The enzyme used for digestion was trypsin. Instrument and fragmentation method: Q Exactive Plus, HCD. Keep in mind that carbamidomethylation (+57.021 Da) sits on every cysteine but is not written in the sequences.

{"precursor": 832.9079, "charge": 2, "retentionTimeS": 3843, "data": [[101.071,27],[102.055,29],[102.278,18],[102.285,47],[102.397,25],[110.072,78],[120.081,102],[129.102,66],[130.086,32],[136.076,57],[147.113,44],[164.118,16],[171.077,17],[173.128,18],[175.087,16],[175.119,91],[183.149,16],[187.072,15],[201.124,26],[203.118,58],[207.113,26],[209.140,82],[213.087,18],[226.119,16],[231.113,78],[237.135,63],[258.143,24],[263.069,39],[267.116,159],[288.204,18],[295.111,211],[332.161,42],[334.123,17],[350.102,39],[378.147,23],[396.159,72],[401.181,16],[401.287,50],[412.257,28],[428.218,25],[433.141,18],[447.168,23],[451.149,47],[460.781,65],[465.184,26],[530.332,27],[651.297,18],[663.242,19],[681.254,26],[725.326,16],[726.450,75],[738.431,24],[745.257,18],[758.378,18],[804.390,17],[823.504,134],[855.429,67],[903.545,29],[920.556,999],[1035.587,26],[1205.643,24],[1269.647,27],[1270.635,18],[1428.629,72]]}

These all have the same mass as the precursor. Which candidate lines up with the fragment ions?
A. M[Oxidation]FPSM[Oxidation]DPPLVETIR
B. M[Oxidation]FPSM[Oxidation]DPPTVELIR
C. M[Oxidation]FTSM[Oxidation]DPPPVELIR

C; M[Oxidation]FTSM[Oxidation]DPPPVELIR. The b and y ion matches total 3 for A, 5 for B and 14 for C.

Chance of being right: 99%
Peak assignments: immonium E 102.055, immonium F 120.081, y1 175.119, DP internal 213.087, b2-CH4SO 231.113, M[Oxidation]D internal 263.069, a2 267.116, y2 288.204, b2 295.111, b3-CH4SO 332.161, SM[Oxidation]D internal 350.102, b3-H2O 378.147, b3 396.159, y3 401.287, y7++ 412.257, TSM[Oxidation]D internal 451.149, y8++ 460.781, b4-H2O 465.184, y4 530.332, b6-CH4SO 681.254, y6 726.450, b6 745.257, y7 823.504, y8 920.556, y9 1035.587, y11 1269.647